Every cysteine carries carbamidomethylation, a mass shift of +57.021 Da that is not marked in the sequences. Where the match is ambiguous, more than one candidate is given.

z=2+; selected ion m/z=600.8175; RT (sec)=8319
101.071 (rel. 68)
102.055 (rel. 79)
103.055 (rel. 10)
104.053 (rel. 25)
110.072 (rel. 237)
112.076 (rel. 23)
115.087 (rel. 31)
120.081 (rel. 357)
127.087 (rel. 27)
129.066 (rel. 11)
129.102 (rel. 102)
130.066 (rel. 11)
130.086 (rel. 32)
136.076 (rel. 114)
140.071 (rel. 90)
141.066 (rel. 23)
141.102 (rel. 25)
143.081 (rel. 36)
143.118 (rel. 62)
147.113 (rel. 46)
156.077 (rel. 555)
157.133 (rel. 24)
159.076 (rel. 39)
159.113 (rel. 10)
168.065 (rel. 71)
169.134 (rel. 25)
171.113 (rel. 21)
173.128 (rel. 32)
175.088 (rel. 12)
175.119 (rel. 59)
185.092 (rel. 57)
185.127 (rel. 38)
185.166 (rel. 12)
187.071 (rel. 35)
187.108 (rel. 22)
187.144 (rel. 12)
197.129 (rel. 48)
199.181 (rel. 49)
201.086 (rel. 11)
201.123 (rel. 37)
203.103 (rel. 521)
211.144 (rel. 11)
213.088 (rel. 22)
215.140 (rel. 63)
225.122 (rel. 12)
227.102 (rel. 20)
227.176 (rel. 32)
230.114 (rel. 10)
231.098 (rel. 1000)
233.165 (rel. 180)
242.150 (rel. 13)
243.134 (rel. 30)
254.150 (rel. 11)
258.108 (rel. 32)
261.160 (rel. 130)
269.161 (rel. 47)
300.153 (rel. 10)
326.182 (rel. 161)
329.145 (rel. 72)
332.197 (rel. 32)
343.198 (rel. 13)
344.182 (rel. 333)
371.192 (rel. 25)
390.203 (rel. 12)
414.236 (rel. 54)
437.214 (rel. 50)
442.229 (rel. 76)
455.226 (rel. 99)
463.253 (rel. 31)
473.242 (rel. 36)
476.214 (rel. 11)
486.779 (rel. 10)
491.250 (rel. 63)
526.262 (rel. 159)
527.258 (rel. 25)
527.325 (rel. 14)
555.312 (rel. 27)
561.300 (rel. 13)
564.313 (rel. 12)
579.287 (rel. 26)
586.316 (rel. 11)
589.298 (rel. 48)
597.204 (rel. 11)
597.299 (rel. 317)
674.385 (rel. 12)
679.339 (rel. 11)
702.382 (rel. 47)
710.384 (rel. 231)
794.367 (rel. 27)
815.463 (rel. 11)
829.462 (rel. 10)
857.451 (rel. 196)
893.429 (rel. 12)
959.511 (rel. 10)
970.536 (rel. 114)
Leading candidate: TELFIAAEGIH, 0.99
Modified residues: none
Formula: C55H85N13O17
Calculated mass: 1199.6186 Da
Matched intensity: 77%
Backbone bonds with an ion: 9 of 10
Protein match: Large ribosomal subunit protein uL2 (RPL8, P62917)
Taxon: Homo sapiens
Annotation: 231.098 is b2+; 156.077 is y1+; 203.103 is a2+; 120.081 is Imm-F; 344.182 is b3+; 597.299 is y6+; 110.072 is Imm-H; 710.384 is y7+; 857.451 is y8+; 233.165 is LF-CO internal; 326.182 is y3+; 526.262 is y5+; 261.160 is LF internal; 970.536 is y9+; 455.226 is y4+; 102.055 is Imm-E; 329.145 is AAEG internal; 215.140 is EL-CO internal; 491.250 is b4+; 143.118 is GI-CO internal; 437.214 is y4-H2O+; 269.161 is y2+; 159.076 is EG-CO internal; 185.127 is IA internal; 143.081 is AA internal; 473.242 is b4-H2O+; 187.071 is EG internal; 332.197 is FIA internal; 258.108 is AEG internal; 463.253 is a4+; 115.087 is AA-CO internal; 243.134 is EL internal; 579.287 is y6-H2O+; 371.192 is AEGI internal; 157.133 is IA-CO internal; 213.088 is b2-H2O+; 171.113 is GI internal; 225.122 is EL-H2O internal; 390.203 is ELF internal; 201.086 is AE internal; 300.153 is EGI internal

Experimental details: The sample was obtained from Homo sapiens. Conditions of this sample: material: formalin-fixed paraffin-embedded tumor tissue; clinical group: diffuse large B-cell lymphoma; mixed: patient tumor and super-SILAC cell line standard; extract: tryptic peptides, strong anion exchange fractionation. Tandem mass spectra were obtained by HCD.